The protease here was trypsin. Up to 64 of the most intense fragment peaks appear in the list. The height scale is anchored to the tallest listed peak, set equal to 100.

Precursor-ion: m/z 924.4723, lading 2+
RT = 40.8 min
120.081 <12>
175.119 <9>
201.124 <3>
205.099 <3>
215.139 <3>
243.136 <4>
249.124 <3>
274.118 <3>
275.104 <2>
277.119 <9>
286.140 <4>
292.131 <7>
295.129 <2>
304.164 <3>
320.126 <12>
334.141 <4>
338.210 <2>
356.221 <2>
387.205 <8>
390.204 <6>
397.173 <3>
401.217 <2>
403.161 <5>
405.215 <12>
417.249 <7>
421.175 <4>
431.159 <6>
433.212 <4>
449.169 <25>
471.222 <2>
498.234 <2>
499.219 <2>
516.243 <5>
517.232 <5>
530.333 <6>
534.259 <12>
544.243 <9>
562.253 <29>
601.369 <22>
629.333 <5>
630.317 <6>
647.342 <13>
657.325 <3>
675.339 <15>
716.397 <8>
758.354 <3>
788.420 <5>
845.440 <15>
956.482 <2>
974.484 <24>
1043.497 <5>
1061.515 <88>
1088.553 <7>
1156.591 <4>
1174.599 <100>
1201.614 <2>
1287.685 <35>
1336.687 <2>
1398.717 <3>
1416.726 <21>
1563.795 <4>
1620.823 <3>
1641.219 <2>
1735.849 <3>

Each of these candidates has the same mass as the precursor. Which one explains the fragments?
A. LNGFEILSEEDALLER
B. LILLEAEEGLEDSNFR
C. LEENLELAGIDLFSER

Result: A, LNGFEILSEEDALLER. Tally of matched b and y ions: 14 for A, 1 for B and 3 for C.

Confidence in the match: 99%
Identified fragments: immonium F at 120.081 | y1 at 175.119 | internal-LS at 201.124 | internal-GF at 205.099 | internal-EI-CO at 215.139 | internal-EI at 243.136 | internal-FE-CO at 249.124 | internal-FE at 277.119 | y2 at 304.164 | internal-GFE at 334.141 | internal-EIL-H2O at 338.210 | internal-EIL at 356.221 | internal-FEI at 390.204 | y3 at 417.249 | y4 at 530.333 | b5-NH3 at 544.243 | y5 at 601.369 | b6-NH3 at 657.325 | y6 at 716.397 | y7 at 845.440 | y8 at 974.484 | y9-H2O at 1043.497 | y9 at 1061.515 | y10-H2O at 1156.591 | y10 at 1174.599 | y11 at 1287.685 | y12-H2O at 1398.717 | y12 at 1416.726 | y13 at 1563.795 | y14 at 1620.823